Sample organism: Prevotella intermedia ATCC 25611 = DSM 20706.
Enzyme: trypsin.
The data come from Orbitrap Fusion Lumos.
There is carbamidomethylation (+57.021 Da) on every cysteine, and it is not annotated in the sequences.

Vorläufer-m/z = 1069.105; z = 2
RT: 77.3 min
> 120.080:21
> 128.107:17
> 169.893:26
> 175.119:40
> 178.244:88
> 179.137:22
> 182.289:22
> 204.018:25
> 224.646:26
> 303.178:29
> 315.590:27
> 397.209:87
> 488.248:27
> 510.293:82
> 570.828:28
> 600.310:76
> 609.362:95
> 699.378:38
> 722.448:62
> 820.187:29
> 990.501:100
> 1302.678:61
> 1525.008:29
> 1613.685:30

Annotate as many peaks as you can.
imm F = 120.080; y1 = 175.119; y3 = 303.178; b4 = 397.209; b5 = 510.293; y6 = 600.310; b6 = 609.362; y7 = 699.378; b7 = 722.448; y10 = 990.501; y13 = 1302.678

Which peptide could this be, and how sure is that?
[Gln->pyro-Glu]-QTALIVLLAQIGSFVPAEGAR
Conf.: almost certain